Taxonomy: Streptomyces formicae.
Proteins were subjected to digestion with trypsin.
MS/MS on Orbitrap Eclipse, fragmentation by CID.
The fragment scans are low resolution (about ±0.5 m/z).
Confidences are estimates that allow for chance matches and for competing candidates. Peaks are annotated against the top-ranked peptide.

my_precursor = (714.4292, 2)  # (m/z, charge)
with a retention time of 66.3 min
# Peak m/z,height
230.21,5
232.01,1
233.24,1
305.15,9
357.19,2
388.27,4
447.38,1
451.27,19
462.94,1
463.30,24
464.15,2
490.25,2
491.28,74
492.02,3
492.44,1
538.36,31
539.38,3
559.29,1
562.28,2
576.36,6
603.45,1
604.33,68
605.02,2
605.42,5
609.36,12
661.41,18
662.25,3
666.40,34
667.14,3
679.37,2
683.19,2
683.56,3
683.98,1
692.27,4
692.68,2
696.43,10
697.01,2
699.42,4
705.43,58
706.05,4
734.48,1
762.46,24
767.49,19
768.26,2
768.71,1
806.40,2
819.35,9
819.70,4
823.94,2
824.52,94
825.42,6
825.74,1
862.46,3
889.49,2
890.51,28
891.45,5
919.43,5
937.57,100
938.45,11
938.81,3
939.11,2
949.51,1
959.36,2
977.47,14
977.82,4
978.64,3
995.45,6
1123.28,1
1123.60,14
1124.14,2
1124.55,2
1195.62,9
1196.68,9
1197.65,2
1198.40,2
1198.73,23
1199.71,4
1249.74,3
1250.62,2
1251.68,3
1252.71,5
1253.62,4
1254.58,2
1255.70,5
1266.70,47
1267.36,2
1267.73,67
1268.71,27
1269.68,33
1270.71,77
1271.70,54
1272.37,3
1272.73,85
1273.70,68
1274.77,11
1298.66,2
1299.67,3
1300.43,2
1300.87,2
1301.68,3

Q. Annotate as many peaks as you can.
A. 451.27 y1 +K[TMTpro], 538.36 y2 +S, 609.36 y3 +A, 666.40 y4 +G, 767.49 y5 +T, 824.52 y6 +G, 937.57 y7 +L, 491.28 b1 +[TMTpro]-W, 604.33 b2 +L, 661.41 b3 +G, 762.46 b4 +T, 819.35 b5 +G, 890.51 b6 +A, 977.47 b7 +S, 806.40 y6-H2O, 463.30 a1, 576.36 a2, 705.43 p-H2O^2+, 539.38 y2 13C, 662.25 b3 13C, 825.42 y6 13C, 891.45 b6 13C, 938.45 y7 13C

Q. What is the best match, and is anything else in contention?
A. [TMTpro]-WLGTGASK[TMTpro] (99%)

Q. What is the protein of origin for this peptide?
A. Aminopeptidase (KY5_1803c, A0A291Q4Z8), residues 173 to 180.

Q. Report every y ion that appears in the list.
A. y1, y2, y3, y4, y5, y6 and y7.

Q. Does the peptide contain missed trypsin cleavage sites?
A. Missed sites: 0.

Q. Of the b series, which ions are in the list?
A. b1, b2, b3, b4, b5, b6 and b7.